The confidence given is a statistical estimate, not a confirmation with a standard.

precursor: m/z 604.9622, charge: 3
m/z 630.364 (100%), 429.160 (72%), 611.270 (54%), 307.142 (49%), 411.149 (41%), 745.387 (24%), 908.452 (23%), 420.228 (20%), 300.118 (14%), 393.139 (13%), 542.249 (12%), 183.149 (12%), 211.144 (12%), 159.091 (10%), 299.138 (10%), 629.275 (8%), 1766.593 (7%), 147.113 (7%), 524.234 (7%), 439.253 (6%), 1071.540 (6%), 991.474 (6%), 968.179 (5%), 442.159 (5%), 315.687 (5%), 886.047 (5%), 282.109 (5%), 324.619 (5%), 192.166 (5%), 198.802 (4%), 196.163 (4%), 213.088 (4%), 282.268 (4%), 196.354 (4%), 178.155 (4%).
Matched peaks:
147.113 y1 +K
307.142 y2 +C[+57.0215]
420.228 y3 +I
630.364 y5 +PL
315.687 y5++
745.387 y6 +D
908.452 y7 +Y
213.088 b2 +[+26.0157]-EG
300.118 b3 +S
429.160 b4 +E
542.249 b5 +I
629.275 b6 +S
282.109 b3-H2O
411.149 b4-H2O
524.234 b5-H2O
611.270 b6-H2O
183.149 internal-PL-CO
211.144 internal-PL
439.253 internal-DPLI
442.159 internal-YYD
Top hit: [+26.0157]-EGSEISIYYDPLIC[+57.0215]K - 90%
Modifications: an acetaldehyde adduct on the N-terminus and carbamidomethylation on C14 | Error: -0.2 ppm | Backbone bonds with an ion: 11 of 14 | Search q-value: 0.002 | From protein: Propionyl-CoA carboxylase alpha chain, mitochondrial (pcca-1, Q19842) | Position in protein: 423-437 | Species: Caenorhabditis elegans

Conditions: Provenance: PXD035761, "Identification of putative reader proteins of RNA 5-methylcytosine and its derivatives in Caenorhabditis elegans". Species of origin: Caenorhabditis elegans. The sample: material: whole worm lysate, RNA bait pulldown; time: gravid adult; medium: NGM plates with E. coli HB101. Digestion of the proteins employed trypsin. The spectra were recorded on Q Exactive. The software merged each recognised isotope cluster into one peak at charge 1.